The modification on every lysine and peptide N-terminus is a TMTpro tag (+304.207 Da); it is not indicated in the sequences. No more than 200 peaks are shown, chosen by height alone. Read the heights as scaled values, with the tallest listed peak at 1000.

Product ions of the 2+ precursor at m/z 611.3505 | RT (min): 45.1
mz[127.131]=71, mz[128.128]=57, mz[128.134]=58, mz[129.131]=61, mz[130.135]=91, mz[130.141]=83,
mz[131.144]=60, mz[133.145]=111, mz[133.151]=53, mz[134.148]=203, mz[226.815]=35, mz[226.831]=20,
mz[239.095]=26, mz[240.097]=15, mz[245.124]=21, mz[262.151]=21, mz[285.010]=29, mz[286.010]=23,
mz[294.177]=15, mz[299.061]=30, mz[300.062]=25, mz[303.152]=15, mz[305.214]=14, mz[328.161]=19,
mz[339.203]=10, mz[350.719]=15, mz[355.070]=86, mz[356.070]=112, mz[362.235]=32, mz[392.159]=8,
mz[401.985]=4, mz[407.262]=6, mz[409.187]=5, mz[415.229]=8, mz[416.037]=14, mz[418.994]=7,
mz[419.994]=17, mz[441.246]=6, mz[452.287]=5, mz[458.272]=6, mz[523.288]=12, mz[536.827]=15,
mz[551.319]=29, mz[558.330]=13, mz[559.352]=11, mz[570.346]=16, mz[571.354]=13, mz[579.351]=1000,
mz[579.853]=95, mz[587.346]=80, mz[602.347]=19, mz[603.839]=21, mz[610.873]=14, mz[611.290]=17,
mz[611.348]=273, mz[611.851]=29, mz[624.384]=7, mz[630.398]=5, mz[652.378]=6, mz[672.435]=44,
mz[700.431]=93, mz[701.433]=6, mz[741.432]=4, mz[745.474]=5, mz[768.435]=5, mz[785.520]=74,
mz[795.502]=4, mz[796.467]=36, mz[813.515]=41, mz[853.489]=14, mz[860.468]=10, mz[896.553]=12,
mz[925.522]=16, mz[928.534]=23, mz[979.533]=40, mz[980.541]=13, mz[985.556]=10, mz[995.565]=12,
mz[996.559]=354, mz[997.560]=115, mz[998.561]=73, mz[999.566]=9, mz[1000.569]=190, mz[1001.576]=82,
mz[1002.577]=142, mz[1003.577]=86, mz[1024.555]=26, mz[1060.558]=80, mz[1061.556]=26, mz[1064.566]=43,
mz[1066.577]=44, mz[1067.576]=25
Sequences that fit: {"GPQIIM[Oxidation]SR": "90%"}
Modified residues: oxidation on M6; Molecular formula: C46[13C]7H93N13[15N]2O15S; Theoretical neutral mass: 1220.6872 Da; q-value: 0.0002; From protein: Transcription termination/antitermination protein NusA (nusA, Q6MMS7); Precursor neutral mass: 1220.686 Da; Order not fixed by the main ion series: P2-Q3, S7-R8
Assignments: 579.351 -> p-CH4SO^2 | 611.348 -> p^2 | 134.148 -> reporter | 133.145 -> reporter | 579.853 -> p-CH4SO^2 isotope | 700.431 -> b4 | 130.135 -> reporter | 130.141 -> reporter | 587.346 -> b3 | 785.520 -> a5 | 127.131 -> reporter | 129.131 -> reporter | 131.144 -> reporter | 128.134 -> reporter | 128.128 -> reporter | 133.151 -> reporter | 672.435 -> a4 | 813.515 -> b5 | 796.467 -> y7-CH4SO | 362.235 -> b1 | 611.851 -> p^2 isotope | 245.124 -> y2-NH3 | 262.151 -> y2 | 602.347 -> p-H2O^2 | 305.214 -> cleaved tag | 571.354 -> y5-CH4SO | 896.553 -> b6-CH4SO | 559.352 -> a3 | 860.468 -> y7 | 392.159 -> y3-NH3 | 701.433 -> b4 isotope | 458.272 -> y4-CH4SO | 409.187 -> y3 | 795.502 -> b5-H2O

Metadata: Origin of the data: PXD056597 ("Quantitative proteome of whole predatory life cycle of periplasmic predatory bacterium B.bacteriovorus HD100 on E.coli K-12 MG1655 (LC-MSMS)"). Taxonomy: Bdellovibrio bacteriovorus HD100. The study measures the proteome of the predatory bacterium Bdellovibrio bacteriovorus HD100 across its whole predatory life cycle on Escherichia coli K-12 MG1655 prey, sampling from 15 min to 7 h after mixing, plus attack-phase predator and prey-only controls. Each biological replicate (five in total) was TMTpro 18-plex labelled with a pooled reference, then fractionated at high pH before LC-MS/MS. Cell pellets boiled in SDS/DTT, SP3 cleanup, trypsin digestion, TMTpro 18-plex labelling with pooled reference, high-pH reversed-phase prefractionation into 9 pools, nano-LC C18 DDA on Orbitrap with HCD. Conditions of this sample: strain: HD100 and K-12 MG1655; material: cell pellet; genotype: wild type; medium: Ca/HEPES buffer. The proteins underwent trypsin digestion. Instrument | Orbitrap Fusion Lumos.